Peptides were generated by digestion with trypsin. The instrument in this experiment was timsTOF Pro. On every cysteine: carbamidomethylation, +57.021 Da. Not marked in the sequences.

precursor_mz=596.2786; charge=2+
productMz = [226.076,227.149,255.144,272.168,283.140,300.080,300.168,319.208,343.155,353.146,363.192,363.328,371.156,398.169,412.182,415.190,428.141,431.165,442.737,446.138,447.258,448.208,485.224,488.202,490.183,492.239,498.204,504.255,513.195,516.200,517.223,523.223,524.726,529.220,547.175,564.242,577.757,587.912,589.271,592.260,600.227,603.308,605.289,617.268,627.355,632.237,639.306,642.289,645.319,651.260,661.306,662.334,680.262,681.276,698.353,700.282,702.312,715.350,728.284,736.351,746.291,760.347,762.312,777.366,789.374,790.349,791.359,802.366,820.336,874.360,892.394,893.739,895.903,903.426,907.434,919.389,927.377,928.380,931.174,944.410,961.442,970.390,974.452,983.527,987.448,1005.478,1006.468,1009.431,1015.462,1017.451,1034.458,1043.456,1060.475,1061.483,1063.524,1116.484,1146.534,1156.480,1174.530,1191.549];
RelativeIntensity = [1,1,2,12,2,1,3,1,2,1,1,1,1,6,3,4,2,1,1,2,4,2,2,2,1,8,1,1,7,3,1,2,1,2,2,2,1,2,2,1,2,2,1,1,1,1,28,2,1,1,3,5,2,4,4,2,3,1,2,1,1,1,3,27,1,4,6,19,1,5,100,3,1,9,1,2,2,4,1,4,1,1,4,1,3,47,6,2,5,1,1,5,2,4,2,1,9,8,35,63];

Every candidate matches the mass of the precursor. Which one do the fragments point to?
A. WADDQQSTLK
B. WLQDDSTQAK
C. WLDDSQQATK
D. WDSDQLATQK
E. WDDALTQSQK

Candidate C, WLDDSQQATK. The b and y ion matches total 1 for A, 4 for B, 9 for C, 3 for D and 2 for E.

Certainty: 0.99
Ion assignments: 300.168 -> b2+ | 415.190 -> b3+ | 447.258 -> y4+ | 617.268 -> b5+ | 645.319 -> y6-NH3+ | 662.334 -> y6+ | 728.284 -> b6-NH3+ | 760.347 -> y7-NH3+ | 777.366 -> y7+ | 892.394 -> y8+ | 927.377 -> b8-NH3+ | 944.410 -> b8+ | 987.448 -> y9-H2O+ | 1005.478 -> y9+ | 1191.549 -> parent+